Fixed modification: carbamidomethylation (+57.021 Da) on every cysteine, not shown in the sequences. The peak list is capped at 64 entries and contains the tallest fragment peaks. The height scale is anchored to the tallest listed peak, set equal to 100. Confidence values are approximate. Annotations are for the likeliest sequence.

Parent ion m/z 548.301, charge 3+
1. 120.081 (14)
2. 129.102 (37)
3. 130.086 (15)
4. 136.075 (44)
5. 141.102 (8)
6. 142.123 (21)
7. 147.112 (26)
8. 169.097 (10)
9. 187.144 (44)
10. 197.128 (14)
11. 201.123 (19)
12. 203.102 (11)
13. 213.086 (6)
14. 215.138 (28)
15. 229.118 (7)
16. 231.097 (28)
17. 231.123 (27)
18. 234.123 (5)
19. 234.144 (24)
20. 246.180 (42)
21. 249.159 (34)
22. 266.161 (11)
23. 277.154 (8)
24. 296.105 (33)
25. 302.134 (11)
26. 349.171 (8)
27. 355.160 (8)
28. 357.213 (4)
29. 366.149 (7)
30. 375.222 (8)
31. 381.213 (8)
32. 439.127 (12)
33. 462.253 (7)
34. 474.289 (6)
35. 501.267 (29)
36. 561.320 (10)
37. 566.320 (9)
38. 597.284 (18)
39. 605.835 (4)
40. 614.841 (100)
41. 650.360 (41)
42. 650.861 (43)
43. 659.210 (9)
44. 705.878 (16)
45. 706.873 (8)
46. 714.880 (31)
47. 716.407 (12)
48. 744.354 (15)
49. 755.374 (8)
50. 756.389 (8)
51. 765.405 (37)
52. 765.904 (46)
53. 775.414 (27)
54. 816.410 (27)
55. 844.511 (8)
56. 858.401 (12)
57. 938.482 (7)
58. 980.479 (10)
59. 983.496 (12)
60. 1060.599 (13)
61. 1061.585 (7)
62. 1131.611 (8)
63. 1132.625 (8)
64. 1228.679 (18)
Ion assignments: 147.112 y1 +K | 246.180 y2 +V | 375.222 y3 +E | 474.289 y4 +V | 844.511 y7 +KEI | 1131.611 y10 +ASE | 566.320 y10^2 | 1228.679 y11 +P | 614.841 y11^2 | 650.360 y12^2 +A | 714.880 y13^2 +E | 765.405 y14^2 +T | 215.138 b2 +IT | 129.102 y1-H2O | 130.086 y1-NH3 | 357.213 y3-H2O | 605.835 y11-H2O^2 | 705.878 y13-H2O^2 | 197.128 b2-H2O | 187.144 a2 | 141.102 AP-CO internal | 169.097 AP internal | 201.123 VE-CO internal | 203.102 TE-CO internal | 213.086 TE-H2O internal | 229.118 VE internal | 231.097 TE internal | 302.134 TEA internal | 650.861 y12^2 M+1 | 765.904 y14^2 M+1
First choice: ITEAPASEKEIVEVK - 99%
Mods: none
Elemental formula: C72H123N17O26
Monoisotopic mass: 1641.8825 Da
Matched intensity: 57%
Bond coverage: 10 of 14
Neutral mass: 1641.881 Da
Order not shown by the fragments: A6-E8, K9-I11

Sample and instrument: The sample was sourced from Homo sapiens. Recorded for this sample: strain: K562; treatment: none (nuclear proteome); extract: nuclear extract, FASP digest; method: label-free, SAX fractionation; fraction: SAX pH 8. Digestion enzyme: trypsin. Fragmented using HCD.